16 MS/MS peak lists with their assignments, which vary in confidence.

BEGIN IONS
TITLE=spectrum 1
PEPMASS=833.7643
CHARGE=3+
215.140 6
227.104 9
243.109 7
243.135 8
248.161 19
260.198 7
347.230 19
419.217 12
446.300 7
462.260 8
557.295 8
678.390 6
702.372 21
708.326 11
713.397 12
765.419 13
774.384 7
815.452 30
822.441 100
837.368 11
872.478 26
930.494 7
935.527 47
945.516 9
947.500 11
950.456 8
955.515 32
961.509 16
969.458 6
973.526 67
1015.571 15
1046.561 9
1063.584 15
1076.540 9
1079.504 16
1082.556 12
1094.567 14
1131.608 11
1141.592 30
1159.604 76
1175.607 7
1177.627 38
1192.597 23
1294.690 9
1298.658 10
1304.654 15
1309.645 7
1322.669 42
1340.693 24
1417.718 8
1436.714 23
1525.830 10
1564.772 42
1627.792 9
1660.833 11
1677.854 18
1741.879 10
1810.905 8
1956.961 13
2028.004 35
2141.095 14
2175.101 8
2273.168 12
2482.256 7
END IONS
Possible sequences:
* PEVSALDQEIIEVDPDTKEMLK [80%]
Assigned peaks: [(227.104, "b2"), (260.198, "y2"), (961.509, "y8"), (969.458, "b9"), (1076.540, "y9"), (1082.556, "b10"), (1175.607, "y10"), (1177.627, "b11-H2O"), (1192.597, "y21-H2O++"), (1304.654, "y11"), (1417.718, "y12"), (2273.168, "y20")]

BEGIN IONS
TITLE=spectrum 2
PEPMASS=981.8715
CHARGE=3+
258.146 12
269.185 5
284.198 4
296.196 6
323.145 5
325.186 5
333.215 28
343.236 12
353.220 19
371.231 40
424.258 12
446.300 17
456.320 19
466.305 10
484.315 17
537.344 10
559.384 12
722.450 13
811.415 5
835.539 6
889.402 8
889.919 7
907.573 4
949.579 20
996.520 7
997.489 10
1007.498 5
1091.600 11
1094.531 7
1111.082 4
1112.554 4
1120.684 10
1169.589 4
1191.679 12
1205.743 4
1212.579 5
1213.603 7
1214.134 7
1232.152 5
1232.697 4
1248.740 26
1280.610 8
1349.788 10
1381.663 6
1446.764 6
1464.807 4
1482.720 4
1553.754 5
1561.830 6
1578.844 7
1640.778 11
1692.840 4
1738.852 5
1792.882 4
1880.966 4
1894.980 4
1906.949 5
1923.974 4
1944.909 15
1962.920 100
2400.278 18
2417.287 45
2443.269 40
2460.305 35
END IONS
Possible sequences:
* ISLGLPVGAVINC[Carbamidomethyl]ADNTGAK[Carbamyl]NLYIISVK [90%]
Precursor mass error: +0.9 ppm | Cleavages seen: 14 of 27 | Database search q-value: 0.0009 | Protein match: Large ribosomal subunit protein uL14 (RPL23, P62829) | Residues: 16-43 | Stretches of unproven order: I1-G4, P6-V10, N12-A14, D15-N16, G18-A19, S26-K28
Assigned peaks: [(258.146, "internal SLG"), (284.198, "internal LGL"), (296.196, "b3-H2O"), (325.186, "internal PVGA"), (333.215, "y3"), (343.236, "a4"), (353.220, "b4-H2O"), (371.231, "b4"), (424.258, "internal PVGAV"), (446.300, "y4"), (456.320, "a5"), (466.305, "b5-H2O"), (484.315, "b5"), (537.344, "internal PVGAVI"), (559.384, "y5"), (722.450, "y6"), (835.539, "y7"), (907.573, "b10"), (949.579, "y8"), (1120.684, "y9"), (1248.740, "y11"), (1349.788, "y12"), (1561.830, "y14-NH3"), (1578.844, "y14"), (1792.882, "y16-NH3"), (1906.949, "y17-NH3"), (1923.974, "y17"), (2443.269, "y23-NH3"), (2460.305, "y23")]

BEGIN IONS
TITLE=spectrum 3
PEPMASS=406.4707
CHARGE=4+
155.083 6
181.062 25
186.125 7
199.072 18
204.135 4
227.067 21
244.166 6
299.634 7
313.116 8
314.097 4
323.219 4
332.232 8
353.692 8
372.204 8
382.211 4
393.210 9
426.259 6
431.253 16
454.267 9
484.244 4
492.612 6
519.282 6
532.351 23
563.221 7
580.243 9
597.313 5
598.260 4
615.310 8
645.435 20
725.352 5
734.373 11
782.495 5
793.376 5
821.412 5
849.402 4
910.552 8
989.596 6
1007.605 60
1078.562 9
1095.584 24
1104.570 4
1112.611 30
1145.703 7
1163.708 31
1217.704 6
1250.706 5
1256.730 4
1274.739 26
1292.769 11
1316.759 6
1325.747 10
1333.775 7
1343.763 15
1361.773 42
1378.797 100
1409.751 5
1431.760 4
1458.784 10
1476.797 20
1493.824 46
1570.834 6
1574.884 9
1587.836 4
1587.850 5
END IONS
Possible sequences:
* EDSQRPGAHLTVKK[Carbamidomethyl] [70%]
* EDSQRPGAHLTVK[Carbamidomethyl]K [5%]
Positional isomers that this scan does not fully resolve.
Assigned peaks (top candidate): [(155.083, "internal PG"), (186.125, "y1-H2O"), (204.135, "y1"), (227.067, "b2-H2O"), (299.634, "b5-H2O++"), (314.097, "b3-H2O"), (323.219, "y5++"), (332.232, "y2"), (372.204, "internal SQR"), (532.351, "y4"), (598.260, "b5-H2O"), (645.435, "y5"), (782.495, "y6"), (910.552, "y8"), (989.596, "y9-H2O"), (1007.605, "y9"), (1145.703, "y10-H2O"), (1163.708, "y10"), (1274.739, "y11-NH3"), (1361.773, "y12-NH3"), (1378.797, "y12"), (1476.797, "y13-NH3"), (1493.824, "y13")]

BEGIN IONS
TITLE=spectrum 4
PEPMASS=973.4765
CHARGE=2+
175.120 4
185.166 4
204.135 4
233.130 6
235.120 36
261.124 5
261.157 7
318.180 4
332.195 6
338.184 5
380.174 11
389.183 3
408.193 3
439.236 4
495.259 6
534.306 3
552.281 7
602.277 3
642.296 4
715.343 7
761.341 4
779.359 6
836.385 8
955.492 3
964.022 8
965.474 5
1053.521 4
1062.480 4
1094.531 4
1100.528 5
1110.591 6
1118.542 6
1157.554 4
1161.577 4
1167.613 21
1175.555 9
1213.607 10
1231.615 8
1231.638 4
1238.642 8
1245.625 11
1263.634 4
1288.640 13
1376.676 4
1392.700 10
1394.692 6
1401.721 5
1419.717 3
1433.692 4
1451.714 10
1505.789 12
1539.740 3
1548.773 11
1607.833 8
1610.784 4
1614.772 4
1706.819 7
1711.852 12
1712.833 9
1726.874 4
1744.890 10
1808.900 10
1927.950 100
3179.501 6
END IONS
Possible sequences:
* HPYFYAPELLYYANK[Carbamidomethyl] [40%]
* HPYFYAPE[Carbamidomethyl]LLYYANK [20%]
Positional isomers that this scan does not fully resolve.
Assigned peaks (top candidate): [(204.135, "y1"), (235.120, "b2"), (318.180, "y2"), (380.174, "b3-H2O"), (408.193, "internal PYF"), (552.281, "y4"), (642.296, "internal PYFYA"), (715.343, "y5"), (761.341, "b6-H2O"), (779.359, "b6"), (1053.521, "y8-NH3"), (1100.528, "b9-H2O"), (1118.542, "b9"), (1167.613, "y9"), (1213.607, "b10-H2O"), (1231.615, "b10"), (1238.642, "y10"), (1376.676, "b11-H2O"), (1394.692, "b11"), (1401.721, "y11"), (1539.740, "b12-H2O"), (1548.773, "y12"), (1610.784, "b13-H2O"), (1711.852, "y13"), (1808.900, "y14")]

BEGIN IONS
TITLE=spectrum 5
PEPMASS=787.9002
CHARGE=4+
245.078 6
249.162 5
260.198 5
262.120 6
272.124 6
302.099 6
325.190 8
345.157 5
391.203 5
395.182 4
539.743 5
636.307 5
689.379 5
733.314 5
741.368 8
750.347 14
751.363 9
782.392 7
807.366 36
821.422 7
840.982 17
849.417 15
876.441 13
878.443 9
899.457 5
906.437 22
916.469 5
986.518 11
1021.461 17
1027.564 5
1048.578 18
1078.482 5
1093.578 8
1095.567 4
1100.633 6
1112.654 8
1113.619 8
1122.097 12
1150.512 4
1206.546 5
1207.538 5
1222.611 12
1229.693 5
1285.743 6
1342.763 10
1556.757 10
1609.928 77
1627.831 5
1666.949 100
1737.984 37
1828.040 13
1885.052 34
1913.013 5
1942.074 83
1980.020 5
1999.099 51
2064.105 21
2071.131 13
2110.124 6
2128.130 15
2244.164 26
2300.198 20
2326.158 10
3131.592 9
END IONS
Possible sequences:
* YGKDATNVGDEGGFAPNILENK[Carbamidomethyl]EGLELLK [45%]
* YGKDATNVGDEGGFAPNILENKE[Carbamidomethyl]GLELLK [10%]
* YGKDATNVGDEGGFAPNILENKEGLE[Carbamidomethyl]LLK [10%]
Positional isomers that this scan does not fully resolve.
Assigned peaks (top candidate): [(245.078, "internal DE"), (260.198, "y2"), (262.120, "internal GGF"), (272.124, "internal VGD"), (302.099, "internal GDE"), (325.190, "internal PNI"), (636.307, "b6"), (733.314, "b7-NH3"), (750.347, "b7"), (821.422, "a8"), (849.417, "b8"), (878.443, "a9"), (906.437, "b9"), (1021.461, "b10"), (1100.633, "y9"), (1122.097, "y20++"), (1150.512, "b11"), (1207.538, "b12"), (1229.693, "y10"), (1342.763, "y11"), (1666.949, "y14"), (1737.984, "y15"), (1885.052, "y16"), (1942.074, "y17"), (1999.099, "y18"), (2110.124, "y19-H2O"), (2128.130, "y19"), (2300.198, "y21")]

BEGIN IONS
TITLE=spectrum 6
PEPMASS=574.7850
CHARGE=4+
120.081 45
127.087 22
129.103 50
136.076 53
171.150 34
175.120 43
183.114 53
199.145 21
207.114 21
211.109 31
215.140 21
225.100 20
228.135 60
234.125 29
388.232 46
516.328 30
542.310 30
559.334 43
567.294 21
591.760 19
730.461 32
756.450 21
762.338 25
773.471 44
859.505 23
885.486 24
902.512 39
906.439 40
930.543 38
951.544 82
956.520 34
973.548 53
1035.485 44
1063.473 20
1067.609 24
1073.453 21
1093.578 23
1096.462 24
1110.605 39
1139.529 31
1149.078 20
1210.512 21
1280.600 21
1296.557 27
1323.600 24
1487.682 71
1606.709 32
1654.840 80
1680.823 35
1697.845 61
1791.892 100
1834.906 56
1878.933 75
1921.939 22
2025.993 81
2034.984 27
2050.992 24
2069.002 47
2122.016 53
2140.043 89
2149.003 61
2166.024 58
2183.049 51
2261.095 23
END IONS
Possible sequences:
* LNFSHGTHEYHAETIK[Carbamyl]NVR [90%]
Precursor mass error: -1.6 ppm | Cleavages seen: 12 of 18 | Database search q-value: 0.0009 | Protein match: Pyruvate kinase PKM (PKM, P14618) | Residues: 74-92 | Stretches of unproven order: G6-Y10, T14-I15, N17-V18
Assigned peaks: [(120.081, "immonium F"), (136.076, "immonium Y"), (175.120, "y1"), (211.109, "b2-NH3"), (215.140, "internal TI"), (225.100, "internal SH"), (228.135, "b2"), (388.232, "y3"), (542.310, "y4-NH3"), (559.334, "y4"), (762.338, "b13++"), (773.471, "y6"), (885.486, "y7-NH3"), (902.512, "y7"), (956.520, "y8-NH3"), (973.548, "y8"), (1093.578, "y9-NH3"), (1110.605, "y9"), (1323.600, "b11"), (1606.709, "b14-H2O"), (1680.823, "y14-NH3"), (1697.845, "y14"), (1834.906, "y15"), (1921.939, "y16"), (2050.992, "y17-H2O"), (2069.002, "y17"), (2122.016, "b18"), (2166.024, "y18-NH3"), (2183.049, "y18")]

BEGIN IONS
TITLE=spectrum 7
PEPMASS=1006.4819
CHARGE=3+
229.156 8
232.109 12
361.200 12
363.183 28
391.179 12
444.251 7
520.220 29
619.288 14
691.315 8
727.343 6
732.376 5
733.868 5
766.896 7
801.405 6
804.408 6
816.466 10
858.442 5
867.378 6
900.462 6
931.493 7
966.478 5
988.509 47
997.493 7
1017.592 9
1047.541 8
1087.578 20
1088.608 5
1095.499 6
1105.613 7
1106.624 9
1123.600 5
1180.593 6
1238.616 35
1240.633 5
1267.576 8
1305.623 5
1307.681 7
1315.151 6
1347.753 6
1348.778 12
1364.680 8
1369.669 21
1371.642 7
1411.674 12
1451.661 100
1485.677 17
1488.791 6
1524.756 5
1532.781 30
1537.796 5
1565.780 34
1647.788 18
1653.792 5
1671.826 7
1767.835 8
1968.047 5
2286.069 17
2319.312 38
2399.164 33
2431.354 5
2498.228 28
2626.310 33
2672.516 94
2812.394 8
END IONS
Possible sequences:
* [Carbamidomethyl]-FWEVISDEHGIDPAGGYVGDSALQLER [40%]
Assigned peaks: [(363.183, "a2"), (391.179, "b2"), (520.220, "b3"), (619.288, "b4"), (732.376, "b5"), (766.896, "y15++"), (801.405, "b6-H2O"), (816.466, "y7"), (900.462, "y18-H2O++"), (931.493, "y8"), (988.509, "y9"), (1087.578, "y10"), (1240.633, "y24-H2O++"), (1305.623, "y25-NH3++"), (1307.681, "y12"), (1364.680, "y13"), (1485.677, "b12"), (1532.781, "y15"), (1647.788, "y16"), (1653.792, "b14"), (1767.835, "b16"), (2286.069, "y22"), (2399.164, "y23"), (2498.228, "y24")]

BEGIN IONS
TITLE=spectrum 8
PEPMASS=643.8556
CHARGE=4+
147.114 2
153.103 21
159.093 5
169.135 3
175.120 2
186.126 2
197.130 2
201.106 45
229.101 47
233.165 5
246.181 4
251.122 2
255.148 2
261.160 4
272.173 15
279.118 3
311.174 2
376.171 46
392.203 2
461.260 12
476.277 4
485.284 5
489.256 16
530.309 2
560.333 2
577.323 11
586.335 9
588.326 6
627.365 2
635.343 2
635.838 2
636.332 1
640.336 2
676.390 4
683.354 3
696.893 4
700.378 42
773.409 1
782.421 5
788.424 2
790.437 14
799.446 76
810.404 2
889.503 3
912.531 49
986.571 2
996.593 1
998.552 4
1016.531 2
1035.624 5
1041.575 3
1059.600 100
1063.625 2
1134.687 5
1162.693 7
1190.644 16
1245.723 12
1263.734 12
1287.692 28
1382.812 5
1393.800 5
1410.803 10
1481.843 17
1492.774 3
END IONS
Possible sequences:
* [Carbamidomethyl]-VETGVLKPGMVVTFAPVNVTTEVK [30%]
Assigned peaks: [(147.114, "y1"), (246.181, "y2"), (461.260, "b9-NH3++"), (476.277, "y4"), (577.323, "y5"), (676.390, "y6"), (773.409, "y7-NH3"), (790.437, "y7"), (889.503, "y8"), (986.571, "y9"), (998.552, "b19++"), (1287.692, "y12-H2O")]

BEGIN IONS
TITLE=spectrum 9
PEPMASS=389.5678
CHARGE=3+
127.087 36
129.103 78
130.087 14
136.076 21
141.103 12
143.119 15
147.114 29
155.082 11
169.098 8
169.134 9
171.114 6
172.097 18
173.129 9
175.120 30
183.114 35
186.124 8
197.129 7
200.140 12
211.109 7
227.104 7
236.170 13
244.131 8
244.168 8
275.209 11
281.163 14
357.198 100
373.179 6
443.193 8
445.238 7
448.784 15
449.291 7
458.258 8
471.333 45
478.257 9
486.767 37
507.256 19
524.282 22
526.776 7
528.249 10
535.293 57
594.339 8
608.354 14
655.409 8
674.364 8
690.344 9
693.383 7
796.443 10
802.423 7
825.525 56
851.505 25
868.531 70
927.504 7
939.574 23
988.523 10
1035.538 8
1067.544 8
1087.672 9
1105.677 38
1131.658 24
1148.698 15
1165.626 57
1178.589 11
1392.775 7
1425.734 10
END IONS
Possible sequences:
* QVAPEK[Carbamyl]PVKK [85%]
Precursor mass error: -0.3 ppm | Cleavages seen: 5 of 9 | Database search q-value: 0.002 | Protein match: Activated RNA polymerase II transcriptional coactivator p15 (SUB1, P53999) | Residues: 30-39 | Stretches of unproven order: Q1-V2, P4-K6, P7-V8
Assigned peaks: [(129.103, "y1-H2O"), (130.087, "y1-NH3"), (147.114, "y1"), (200.140, "a2"), (211.109, "b2-NH3"), (236.170, "y4++"), (275.209, "y2"), (281.163, "b3-H2O"), (471.333, "y4"), (507.256, "b5-H2O"), (851.505, "y7-NH3"), (868.531, "y7"), (939.574, "y8")]

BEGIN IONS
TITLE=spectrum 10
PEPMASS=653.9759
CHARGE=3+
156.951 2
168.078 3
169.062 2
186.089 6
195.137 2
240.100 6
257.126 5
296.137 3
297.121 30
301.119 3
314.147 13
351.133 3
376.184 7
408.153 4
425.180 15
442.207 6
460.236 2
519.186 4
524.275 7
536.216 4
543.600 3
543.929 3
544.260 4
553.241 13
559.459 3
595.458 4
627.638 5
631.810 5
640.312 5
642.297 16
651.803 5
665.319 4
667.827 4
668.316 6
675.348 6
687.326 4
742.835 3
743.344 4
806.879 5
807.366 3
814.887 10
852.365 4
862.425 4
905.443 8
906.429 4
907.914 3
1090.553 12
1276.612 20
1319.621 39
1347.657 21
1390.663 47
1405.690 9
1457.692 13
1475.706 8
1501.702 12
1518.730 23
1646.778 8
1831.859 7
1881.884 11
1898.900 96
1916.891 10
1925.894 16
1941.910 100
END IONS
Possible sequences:
* QGQQQAGGDGKTEQK[Carbamyl]GGDK [85%]
Precursor mass error: +0.8 ppm | Cleavages seen: 11 of 18 | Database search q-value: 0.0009 | Protein match: Isoform 2 of Heterogeneous nuclear ribonucleoprotein U (HNRNPU, Q00839-2) | Residues: 205-223 | Stretches of unproven order: G8-D9, G10-K11, T12-E13, Q14-K15, G16-K19
Assigned peaks: [(168.078, "b2-H2O"), (169.062, "b2-NH3"), (186.089, "b2"), (257.126, "internal QQ"), (296.137, "b3-H2O"), (297.121, "b3-NH3"), (314.147, "b3"), (376.184, "y4"), (425.180, "b4-NH3"), (442.207, "b4"), (553.241, "b5-NH3"), (631.810, "y12++"), (651.803, "y13-NH3++"), (675.348, "y6"), (687.326, "y14-NH3++"), (814.887, "y16-H2O++"), (852.365, "b9-H2O"), (905.443, "y8"), (907.914, "y18-NH3++"), (1090.553, "y10"), (1319.621, "y13"), (1390.663, "y14"), (1501.702, "y15-NH3"), (1518.730, "y15"), (1646.778, "y16"), (1831.859, "y18")]

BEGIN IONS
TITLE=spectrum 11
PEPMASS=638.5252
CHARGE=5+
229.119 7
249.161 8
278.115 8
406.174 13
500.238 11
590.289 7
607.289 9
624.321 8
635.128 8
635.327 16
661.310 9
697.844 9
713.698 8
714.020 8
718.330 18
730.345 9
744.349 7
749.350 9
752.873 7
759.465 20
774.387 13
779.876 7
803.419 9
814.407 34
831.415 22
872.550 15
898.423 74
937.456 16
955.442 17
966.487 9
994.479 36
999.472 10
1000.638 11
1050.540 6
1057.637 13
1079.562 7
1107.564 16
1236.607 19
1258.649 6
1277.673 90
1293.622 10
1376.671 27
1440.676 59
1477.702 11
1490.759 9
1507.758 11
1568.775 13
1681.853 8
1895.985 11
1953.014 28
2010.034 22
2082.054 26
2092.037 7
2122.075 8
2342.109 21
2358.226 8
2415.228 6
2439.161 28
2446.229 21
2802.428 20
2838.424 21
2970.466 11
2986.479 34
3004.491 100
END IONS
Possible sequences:
* [Carbamidomethyl]-ALSDHHIYLEGTLLKPNMVTPGHAC[Carbamidomethyl]TQK [25%]
* ALSDH[Carbamidomethyl]HIYLEGTLLKPNMVTPGHAC[Carbamidomethyl]TQK [20%]
* ALSDHH[Carbamidomethyl]IYLEGTLLKPNMVTPGHAC[Carbamidomethyl]TQK [20%]
Positional isomers that this scan does not fully resolve.
Assigned peaks (top candidate): [(500.238, "y9++"), (607.289, "y5"), (635.128, "p-NH3^5"), (635.327, "p-NH3^5 M+1"), (697.844, "b12++"), (718.330, "b6"), (744.349, "y6"), (803.419, "a7"), (831.415, "b7"), (898.423, "y8"), (966.487, "a8"), (994.479, "b8"), (999.472, "y9"), (1079.562, "a9"), (1107.564, "b9"), (1236.607, "b10"), (1293.622, "b11"), (1376.671, "b12-H2O"), (1440.676, "y13"), (1507.758, "b13"), (1568.775, "y14"), (1681.853, "y15"), (1895.985, "y17"), (1953.014, "y18"), (2082.054, "y19")]

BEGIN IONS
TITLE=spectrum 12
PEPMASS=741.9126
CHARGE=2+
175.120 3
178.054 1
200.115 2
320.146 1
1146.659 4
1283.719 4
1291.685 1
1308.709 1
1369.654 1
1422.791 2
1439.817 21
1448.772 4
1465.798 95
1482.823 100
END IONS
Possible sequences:
* [Carbamyl]-RHPEYAVSVLLR [40%]
Assigned peaks: [(175.120, "y1"), (200.115, "b1"), (320.146, "b2-NH3"), (1146.659, "y10"), (1283.719, "y11"), (1291.685, "b11-NH3"), (1308.709, "b11"), (1482.823, "p")]

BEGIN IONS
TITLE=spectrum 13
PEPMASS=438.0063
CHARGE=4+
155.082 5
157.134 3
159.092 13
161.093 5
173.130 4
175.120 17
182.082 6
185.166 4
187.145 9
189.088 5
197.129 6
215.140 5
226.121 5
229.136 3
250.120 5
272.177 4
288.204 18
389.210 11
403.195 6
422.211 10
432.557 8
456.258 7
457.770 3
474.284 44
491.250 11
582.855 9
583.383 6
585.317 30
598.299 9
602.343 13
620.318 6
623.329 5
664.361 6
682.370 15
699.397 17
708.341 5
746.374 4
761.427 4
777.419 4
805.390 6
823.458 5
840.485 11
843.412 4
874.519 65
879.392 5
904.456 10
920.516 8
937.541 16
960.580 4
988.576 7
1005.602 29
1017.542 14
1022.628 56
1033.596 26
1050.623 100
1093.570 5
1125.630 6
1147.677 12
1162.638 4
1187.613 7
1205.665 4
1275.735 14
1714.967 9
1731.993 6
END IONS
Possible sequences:
* [Carbamidomethyl]-KQKQNRPIPQWIR [40%]
* KQK[Carbamidomethyl]QNRPIPQWIR [15%]
* K[Carbamidomethyl]QKQNRPIPQWIR [15%]
Positional isomers that this scan does not fully resolve.
Assigned peaks (top candidate): [(159.092, "immonium W"), (175.120, "y1"), (226.121, "internal PQ"), (288.204, "y2"), (474.284, "y3"), (585.317, "y4-NH3"), (602.343, "y4"), (682.370, "y5-NH3"), (699.397, "y5"), (823.458, "b6-NH3"), (840.485, "b6"), (920.516, "b7-NH3"), (937.541, "b7"), (1022.628, "a8"), (1033.596, "b8-NH3"), (1050.623, "b8"), (1147.677, "b9"), (1275.735, "b10")]

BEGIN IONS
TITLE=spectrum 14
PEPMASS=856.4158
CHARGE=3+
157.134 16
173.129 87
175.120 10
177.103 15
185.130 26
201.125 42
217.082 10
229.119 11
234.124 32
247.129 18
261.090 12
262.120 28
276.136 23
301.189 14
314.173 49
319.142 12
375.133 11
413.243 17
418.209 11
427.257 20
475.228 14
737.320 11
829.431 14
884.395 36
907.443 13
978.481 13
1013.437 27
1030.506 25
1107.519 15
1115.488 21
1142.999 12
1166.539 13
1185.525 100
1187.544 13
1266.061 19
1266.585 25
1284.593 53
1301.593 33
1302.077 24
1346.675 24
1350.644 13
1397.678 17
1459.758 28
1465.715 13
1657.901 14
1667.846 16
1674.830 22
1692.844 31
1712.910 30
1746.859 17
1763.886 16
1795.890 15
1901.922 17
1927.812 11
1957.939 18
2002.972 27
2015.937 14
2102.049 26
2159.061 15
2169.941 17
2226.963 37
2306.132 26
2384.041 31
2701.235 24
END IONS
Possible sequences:
* [Carbamidomethyl]-GFGFVTYATVEEVDAAMNARPHK [10%]
* GFGFVTYATVEEVDAAMNARPH[Carbamidomethyl]K [5%]
* GFGFVTYATVEEVDAAM[Carbamidomethyl]NARPHK [5%]
Positional isomers that this scan does not fully resolve.
Assigned peaks (top candidate): [(234.124, "a2"), (262.120, "b2"), (319.142, "b3"), (1901.922, "y17"), (2002.972, "y18"), (2102.049, "y19"), (2306.132, "y21")]

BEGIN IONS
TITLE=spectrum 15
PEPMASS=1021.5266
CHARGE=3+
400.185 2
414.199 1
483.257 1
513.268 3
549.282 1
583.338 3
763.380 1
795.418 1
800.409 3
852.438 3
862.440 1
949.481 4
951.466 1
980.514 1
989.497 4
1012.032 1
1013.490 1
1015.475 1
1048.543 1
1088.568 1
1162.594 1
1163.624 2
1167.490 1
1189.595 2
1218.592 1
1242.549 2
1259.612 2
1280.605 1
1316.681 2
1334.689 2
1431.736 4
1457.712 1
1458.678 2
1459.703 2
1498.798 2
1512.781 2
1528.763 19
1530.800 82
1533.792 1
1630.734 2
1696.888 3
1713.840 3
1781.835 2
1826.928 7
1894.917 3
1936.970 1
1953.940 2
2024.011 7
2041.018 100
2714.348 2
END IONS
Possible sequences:
* APDVDIKGPKVDINAPDVEVHGPDWHLK with an M+1 precursor [80%]
* APDVDIKGPKVDIN[Deamidated]APDVEVHGPDWHLK [10%]
The extra dalton could be deamidation or an isotope peak.
Protein match: Neuroblast differentiation-associated protein AHNAK (AHNAK, Q09666) | Residues: 1482-1509
Assigned peaks (top candidate): [(414.199, "internal DINA"), (583.338, "y4"), (795.418, "y6"), (800.409, "y14++"), (852.438, "y7"), (989.497, "y8"), (1088.568, "y9"), (1316.681, "y11"), (1528.763, "y13"), (1713.840, "y15"), (1826.928, "y16"), (2024.011, "y18-NH3"), (2041.018, "y18")]

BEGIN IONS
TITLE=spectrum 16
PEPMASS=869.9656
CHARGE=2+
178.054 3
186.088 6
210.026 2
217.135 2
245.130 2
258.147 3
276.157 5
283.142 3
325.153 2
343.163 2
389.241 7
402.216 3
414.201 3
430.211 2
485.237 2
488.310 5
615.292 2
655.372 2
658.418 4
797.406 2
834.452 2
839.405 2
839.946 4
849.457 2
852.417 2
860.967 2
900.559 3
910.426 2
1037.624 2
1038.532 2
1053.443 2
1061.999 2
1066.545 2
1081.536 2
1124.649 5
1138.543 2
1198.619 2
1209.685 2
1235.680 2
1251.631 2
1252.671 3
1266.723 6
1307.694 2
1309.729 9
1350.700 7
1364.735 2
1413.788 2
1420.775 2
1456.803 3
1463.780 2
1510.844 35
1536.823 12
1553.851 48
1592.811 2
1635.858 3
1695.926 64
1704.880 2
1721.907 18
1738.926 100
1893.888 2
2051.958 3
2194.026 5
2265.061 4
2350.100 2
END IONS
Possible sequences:
* ANPFGGASHAK[Carbamyl]GIVLEK [90%]
Precursor mass error: +0.2 ppm | Cleavages seen: 13 of 16 | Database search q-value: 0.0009 | Protein match: Small ribosomal subunit protein uS12 (RPS23, P62266) | Residues: 38-54 | Stretches of unproven order: G5-A7, E16-K17
Assigned peaks: [(186.088, "b2"), (258.147, "y2-H2O"), (276.157, "y2"), (283.142, "b3"), (389.241, "y3"), (402.216, "a4"), (430.211, "b4"), (488.310, "y4"), (615.292, "b7"), (655.372, "y13++"), (658.418, "y6"), (834.452, "y16++"), (860.967, "p-H2O++"), (900.559, "y8"), (910.426, "b10"), (1037.624, "y9"), (1124.649, "y10"), (1138.543, "b12"), (1235.680, "y12-NH3"), (1251.631, "b13"), (1309.729, "y13"), (1350.700, "b14"), (1456.803, "y14"), (1463.780, "b15"), (1536.823, "y15-NH3"), (1553.851, "y15"), (1738.926, "p")]

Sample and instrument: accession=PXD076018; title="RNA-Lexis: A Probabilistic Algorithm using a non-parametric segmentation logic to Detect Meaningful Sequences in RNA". The sample analysed here came from Homo sapiens. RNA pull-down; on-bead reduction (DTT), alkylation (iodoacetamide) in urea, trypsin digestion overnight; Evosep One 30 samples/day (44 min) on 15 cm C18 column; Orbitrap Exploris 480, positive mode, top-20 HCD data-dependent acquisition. Proteins were subjected to digestion with trypsin. Measured on Orbitrap Exploris 480. Multiply charged fragments may be listed at their singly charged m/z, since the data were charge-deconvoluted.